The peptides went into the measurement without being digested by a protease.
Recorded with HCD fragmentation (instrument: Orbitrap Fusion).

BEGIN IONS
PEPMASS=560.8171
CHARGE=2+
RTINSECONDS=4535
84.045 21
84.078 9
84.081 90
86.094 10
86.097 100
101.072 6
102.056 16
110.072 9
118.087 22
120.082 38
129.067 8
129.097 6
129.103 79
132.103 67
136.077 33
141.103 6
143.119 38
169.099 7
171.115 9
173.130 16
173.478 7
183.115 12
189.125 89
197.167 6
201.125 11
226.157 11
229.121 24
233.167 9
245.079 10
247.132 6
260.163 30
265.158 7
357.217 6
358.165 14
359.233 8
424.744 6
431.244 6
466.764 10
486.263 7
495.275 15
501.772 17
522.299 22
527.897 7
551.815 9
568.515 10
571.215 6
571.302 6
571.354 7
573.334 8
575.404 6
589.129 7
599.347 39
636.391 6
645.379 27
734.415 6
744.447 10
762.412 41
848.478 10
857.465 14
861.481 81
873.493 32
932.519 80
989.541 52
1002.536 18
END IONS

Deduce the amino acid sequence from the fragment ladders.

Precursor: m/z 560.8171; charge: 2+; neutral mass: 1119.620 Da.

Here is the y series, read from the C-terminus and starting from water plus a proton (19.018):
y1 132.103: +113.085 = L/I
y2 189.125: +57.022 = G
y3 260.163: +71.038 = A
y4 359.233: +99.070 = V
y5 522.299: +163.066 = Y
The gap from the last y ion to the whole peptide (MH+) is 598.33, which corresponds to an unresolved gap

The b ladder begins at 1.007 (a proton) and is read from the N-terminus:
b(n) 357.217: +356.210 = an unresolved gap
b(n) 486.263: +129.046 = E
b(n) 599.347: +113.084 = L/I
b(n) 762.412: +163.065 = Y
b(n) 861.481: +99.069 = V
b(n) 932.519: +71.038 = A
b(n) 989.541: +57.022 = G
Last b -> MH+ - H2O (whole peptide): 113.08 = L/I

Result: [gap 356.210]ELYVAGL, incomplete where a mass is shown. I and L are not distinguished.

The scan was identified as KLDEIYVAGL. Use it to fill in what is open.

KLD accounts for the 356.210 gap (calc. 356.206).
Whole peptide: calculated 1119.618 Da, measured 1119.620.

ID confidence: 99%
Assigned peaks: 132.103 -> y1, 189.125 -> y2, 260.163 -> y3, 359.233 -> y4, 522.299 -> y5, 357.217 -> b3, 486.263 -> b4, 599.347 -> b5, 762.412 -> b6, 861.481 -> b7, 431.244 -> b7^2+, 932.519 -> b8, 466.764 -> b8^2+, 989.541 -> b9, 495.275 -> b9^2+, 171.115 -> y2-H2O, 571.354 -> a5, 734.415 -> a6, 551.815 -> parent-H2O^2+, 101.072 -> internal AG-CO, 129.067 -> internal AG, 201.125 -> internal LD-CO, 229.121 -> internal LD, 245.079 -> internal DE, 358.165 -> internal LDE, 84.045 -> immonium E-H2O, 84.081 -> immonium K-NH3, 86.097 -> immonium L/I, 102.056 -> immonium E, 136.077 -> immonium Y